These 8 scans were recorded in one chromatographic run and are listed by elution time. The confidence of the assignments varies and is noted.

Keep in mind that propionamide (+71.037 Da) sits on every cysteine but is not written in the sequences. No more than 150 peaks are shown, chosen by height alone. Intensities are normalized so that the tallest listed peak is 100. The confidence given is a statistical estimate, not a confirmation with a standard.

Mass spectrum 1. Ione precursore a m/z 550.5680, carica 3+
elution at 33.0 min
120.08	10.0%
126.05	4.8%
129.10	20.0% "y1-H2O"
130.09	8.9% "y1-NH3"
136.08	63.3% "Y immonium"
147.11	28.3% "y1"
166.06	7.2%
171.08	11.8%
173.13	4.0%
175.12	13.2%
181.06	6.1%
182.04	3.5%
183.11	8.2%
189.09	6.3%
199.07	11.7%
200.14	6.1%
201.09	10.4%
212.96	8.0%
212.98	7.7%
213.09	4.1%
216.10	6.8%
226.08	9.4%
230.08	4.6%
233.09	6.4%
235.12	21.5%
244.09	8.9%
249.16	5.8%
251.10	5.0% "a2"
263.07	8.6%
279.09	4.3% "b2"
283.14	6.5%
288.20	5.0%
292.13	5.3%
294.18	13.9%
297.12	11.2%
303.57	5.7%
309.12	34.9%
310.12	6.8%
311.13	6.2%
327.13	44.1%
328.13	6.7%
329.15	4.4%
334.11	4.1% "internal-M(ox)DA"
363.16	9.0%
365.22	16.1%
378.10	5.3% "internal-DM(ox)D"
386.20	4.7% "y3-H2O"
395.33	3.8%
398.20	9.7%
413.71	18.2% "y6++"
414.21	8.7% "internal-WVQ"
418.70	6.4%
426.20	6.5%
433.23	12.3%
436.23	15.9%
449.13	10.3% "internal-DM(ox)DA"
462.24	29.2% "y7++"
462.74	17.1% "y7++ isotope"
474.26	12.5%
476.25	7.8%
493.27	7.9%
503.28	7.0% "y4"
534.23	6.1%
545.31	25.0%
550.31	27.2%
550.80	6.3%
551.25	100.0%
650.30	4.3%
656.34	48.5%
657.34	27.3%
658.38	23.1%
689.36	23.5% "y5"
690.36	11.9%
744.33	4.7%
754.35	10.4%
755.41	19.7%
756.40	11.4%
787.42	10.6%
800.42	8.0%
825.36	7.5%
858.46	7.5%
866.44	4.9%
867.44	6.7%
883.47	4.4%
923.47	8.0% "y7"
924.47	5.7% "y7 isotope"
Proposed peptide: YDM(ox)DADPHWVQEK
Match confidence: very high
PTMs: oxidation on M3 | Monoisotopic mass: 1648.6828 Da | Cleavages seen: 6 of 12
Probably mixed in: ESQVYQAFK (2+), giving 294.18 (y2), 365.22 (y3), 493.27 (y4), 656.34 (y5), 755.41 (y6), 883.47 (y7)

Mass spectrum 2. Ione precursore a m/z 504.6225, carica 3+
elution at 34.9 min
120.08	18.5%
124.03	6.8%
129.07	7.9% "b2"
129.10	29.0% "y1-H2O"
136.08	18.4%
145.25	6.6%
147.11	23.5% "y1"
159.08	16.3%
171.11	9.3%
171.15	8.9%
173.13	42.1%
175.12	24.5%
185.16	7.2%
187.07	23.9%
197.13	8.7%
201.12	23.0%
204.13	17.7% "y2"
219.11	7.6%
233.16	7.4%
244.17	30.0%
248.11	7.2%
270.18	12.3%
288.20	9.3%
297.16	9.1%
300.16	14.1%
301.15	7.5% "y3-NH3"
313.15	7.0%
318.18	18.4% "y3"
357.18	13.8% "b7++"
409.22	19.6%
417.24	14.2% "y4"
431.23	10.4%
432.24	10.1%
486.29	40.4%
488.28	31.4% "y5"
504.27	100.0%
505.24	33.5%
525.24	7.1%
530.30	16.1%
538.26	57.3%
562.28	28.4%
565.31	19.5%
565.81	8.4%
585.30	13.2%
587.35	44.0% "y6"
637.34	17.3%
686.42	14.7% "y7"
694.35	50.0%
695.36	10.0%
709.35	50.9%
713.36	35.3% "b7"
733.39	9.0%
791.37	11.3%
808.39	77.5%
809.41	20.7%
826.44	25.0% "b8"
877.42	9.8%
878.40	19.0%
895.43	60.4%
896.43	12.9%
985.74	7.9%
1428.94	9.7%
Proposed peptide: AGLKNNDLVVAVNGK
Match confidence: very high
PTMs: none | Monoisotopic mass: 1510.8467 Da | Cleavages seen: 9 of 14

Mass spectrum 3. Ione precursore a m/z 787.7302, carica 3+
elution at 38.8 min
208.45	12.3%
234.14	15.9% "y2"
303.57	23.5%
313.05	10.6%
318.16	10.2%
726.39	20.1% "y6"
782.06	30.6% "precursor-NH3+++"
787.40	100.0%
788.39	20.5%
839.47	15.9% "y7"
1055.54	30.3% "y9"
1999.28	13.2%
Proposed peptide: EEKDQHGLQLQSEINQLHSK
Match confidence: low

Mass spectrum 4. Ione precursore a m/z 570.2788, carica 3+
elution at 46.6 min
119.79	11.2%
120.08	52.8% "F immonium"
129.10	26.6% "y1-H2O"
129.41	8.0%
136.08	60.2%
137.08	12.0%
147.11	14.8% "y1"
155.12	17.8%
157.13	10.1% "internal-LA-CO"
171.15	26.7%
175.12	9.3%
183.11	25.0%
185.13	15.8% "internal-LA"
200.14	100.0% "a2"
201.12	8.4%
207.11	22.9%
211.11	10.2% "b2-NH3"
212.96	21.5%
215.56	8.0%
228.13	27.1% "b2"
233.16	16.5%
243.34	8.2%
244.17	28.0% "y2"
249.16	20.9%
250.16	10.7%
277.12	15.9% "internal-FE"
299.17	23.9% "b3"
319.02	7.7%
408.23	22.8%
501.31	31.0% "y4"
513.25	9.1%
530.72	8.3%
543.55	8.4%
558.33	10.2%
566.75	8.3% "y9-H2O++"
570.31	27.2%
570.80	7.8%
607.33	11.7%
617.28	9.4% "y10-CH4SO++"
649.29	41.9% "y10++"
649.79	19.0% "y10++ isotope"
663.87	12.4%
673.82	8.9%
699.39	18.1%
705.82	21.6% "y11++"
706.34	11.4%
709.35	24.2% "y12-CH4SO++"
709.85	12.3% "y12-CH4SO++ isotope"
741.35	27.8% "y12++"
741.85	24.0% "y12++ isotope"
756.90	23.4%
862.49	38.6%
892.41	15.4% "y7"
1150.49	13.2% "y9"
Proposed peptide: NLALFEEEM(ox)DTRPK
Match confidence: very high
PTMs: oxidation on M9 | Monoisotopic mass: 1707.8138 Da | Cleavages seen: 8 of 13

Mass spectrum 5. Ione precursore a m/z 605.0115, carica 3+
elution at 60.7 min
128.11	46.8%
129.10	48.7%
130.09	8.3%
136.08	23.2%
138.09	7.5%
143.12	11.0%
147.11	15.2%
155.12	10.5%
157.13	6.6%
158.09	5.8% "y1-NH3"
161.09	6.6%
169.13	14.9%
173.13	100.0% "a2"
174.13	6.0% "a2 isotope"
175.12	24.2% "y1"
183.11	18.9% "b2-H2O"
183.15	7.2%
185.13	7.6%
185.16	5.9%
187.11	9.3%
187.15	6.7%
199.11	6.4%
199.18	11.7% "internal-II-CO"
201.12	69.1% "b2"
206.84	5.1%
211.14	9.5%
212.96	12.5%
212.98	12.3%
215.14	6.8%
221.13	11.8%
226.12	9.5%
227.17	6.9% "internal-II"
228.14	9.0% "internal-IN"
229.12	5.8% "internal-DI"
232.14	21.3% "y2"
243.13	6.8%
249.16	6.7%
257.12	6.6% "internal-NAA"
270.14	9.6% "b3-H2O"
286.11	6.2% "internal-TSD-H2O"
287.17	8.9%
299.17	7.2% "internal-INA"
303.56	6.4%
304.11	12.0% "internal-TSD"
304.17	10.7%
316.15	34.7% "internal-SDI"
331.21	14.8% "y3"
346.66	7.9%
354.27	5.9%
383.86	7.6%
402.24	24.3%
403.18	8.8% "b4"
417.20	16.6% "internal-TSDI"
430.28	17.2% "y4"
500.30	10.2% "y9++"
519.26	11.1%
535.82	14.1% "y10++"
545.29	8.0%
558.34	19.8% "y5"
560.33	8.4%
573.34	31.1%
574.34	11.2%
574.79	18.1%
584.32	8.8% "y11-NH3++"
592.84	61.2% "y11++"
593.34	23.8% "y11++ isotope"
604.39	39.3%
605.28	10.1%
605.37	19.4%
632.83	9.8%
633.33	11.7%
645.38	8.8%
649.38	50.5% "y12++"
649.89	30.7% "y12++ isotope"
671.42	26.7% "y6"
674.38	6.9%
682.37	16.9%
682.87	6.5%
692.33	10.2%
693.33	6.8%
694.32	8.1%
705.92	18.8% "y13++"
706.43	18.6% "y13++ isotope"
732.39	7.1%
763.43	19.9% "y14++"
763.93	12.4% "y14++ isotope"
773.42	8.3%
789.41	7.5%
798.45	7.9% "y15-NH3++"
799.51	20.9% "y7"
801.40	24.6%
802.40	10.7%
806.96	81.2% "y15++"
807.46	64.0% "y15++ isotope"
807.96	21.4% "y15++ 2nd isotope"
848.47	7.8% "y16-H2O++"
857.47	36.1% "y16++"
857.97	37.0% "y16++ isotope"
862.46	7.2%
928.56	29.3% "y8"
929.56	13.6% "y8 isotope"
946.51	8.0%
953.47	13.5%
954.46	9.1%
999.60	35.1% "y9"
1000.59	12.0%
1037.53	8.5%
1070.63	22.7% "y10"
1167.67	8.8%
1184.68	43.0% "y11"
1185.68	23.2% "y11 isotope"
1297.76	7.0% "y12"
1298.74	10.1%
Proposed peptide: VTSDIINAAEKLQVVGR
Match confidence: very high
PTMs: none | Monoisotopic mass: 1812.0105 Da | Cleavages seen: 16 of 16

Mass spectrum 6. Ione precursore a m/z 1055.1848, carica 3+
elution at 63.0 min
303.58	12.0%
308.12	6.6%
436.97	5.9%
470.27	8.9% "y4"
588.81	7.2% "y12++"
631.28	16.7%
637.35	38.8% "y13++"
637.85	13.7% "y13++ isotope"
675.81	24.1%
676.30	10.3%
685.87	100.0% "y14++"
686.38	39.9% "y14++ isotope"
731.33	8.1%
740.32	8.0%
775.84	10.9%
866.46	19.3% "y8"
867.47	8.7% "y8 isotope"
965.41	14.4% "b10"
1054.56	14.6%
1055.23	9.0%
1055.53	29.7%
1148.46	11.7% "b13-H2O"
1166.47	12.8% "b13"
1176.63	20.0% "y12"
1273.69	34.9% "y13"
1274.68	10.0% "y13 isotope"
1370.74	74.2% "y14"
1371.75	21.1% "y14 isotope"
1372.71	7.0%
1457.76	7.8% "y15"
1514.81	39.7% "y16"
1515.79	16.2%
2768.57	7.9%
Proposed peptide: SPGAFDM(ox)SGVGGSLAEAVGSPPPAAAPTPTPPTR
Match confidence: high
PTMs: oxidation on M7 | Monoisotopic mass: 3162.5292 Da | Cleavages seen: 9 of 33

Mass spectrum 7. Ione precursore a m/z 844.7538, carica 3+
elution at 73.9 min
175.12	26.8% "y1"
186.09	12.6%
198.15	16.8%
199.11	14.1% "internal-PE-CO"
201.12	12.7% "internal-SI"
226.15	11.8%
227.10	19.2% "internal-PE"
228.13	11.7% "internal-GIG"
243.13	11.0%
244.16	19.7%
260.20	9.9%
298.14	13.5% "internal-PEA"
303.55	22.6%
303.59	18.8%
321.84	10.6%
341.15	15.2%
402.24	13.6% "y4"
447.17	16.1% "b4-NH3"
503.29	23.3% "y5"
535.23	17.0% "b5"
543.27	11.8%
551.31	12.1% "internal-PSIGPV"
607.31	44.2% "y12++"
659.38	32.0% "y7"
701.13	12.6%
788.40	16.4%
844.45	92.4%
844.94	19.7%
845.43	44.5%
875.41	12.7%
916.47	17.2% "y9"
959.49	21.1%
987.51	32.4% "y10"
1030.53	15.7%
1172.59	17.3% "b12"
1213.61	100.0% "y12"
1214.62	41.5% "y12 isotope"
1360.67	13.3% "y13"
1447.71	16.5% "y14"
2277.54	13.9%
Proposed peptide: QFGMAPSIGPVSFPEAQEGVTGIGR
Match confidence: high
PTMs: none | Monoisotopic mass: 2531.2479 Da | Cleavages seen: 10 of 24

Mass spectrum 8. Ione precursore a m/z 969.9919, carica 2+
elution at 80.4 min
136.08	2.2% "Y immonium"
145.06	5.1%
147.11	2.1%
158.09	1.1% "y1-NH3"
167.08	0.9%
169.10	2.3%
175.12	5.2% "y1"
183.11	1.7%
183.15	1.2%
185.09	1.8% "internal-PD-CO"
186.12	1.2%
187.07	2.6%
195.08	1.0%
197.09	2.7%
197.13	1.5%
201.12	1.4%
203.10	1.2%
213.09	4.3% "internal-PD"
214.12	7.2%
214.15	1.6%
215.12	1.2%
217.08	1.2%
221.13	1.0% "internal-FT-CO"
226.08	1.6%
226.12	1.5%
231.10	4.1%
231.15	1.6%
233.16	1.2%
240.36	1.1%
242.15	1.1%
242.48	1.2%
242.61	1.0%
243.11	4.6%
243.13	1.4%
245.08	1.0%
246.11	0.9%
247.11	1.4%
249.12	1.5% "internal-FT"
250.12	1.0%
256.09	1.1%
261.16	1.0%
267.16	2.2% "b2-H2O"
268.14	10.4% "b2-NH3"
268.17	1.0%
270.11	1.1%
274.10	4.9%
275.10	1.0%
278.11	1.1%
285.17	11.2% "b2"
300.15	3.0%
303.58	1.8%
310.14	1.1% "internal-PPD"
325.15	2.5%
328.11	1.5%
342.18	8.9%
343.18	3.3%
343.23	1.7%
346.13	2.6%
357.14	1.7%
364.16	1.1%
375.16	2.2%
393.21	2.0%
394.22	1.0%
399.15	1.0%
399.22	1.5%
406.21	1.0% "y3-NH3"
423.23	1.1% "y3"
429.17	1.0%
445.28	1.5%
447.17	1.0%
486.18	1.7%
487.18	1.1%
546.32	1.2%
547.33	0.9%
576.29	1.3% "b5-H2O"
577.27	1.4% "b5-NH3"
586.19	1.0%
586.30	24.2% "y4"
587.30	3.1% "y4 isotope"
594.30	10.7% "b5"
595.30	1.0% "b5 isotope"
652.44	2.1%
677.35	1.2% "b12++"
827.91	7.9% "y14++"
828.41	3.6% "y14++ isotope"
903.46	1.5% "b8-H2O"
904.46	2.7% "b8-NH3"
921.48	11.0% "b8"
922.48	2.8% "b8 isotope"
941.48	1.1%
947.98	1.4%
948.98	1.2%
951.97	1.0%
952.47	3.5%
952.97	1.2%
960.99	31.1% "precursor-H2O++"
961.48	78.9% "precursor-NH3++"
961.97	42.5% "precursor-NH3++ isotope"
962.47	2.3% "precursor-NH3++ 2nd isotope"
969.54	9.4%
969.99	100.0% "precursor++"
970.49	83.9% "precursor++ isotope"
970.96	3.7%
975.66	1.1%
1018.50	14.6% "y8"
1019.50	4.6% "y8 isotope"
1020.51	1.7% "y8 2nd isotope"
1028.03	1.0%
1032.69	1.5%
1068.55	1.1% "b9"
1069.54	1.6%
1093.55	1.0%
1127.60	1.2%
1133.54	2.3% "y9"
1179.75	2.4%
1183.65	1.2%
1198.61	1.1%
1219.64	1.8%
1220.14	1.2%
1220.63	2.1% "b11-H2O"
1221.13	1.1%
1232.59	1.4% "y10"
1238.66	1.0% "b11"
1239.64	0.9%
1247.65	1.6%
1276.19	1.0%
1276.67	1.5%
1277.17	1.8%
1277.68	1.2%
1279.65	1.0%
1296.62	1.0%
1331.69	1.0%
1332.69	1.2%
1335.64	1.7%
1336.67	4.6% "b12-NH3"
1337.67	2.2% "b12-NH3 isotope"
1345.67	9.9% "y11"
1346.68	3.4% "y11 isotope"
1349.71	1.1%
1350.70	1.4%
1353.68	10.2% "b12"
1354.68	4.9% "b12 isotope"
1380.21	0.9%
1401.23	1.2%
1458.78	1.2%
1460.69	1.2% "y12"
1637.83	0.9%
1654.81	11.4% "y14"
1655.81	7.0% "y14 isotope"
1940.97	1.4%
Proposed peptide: QRPPDLVDFAVDYFTR
Match confidence: very high
PTMs: none | Monoisotopic mass: 1937.9636 Da | Cleavages seen: 11 of 15

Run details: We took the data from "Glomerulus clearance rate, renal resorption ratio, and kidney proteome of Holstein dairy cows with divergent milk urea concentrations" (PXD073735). Organism(s): Bos taurus. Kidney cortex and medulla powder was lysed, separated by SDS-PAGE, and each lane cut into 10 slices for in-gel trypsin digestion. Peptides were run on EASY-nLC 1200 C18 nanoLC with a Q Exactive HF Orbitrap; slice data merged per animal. Experimental condition: strain: German Holstein; material: kidney cortex and medulla; medium: total mixed ration, 15% crude protein. Proteins were subjected to digestion with trypsin. Spectra were acquired on Q Exactive HF.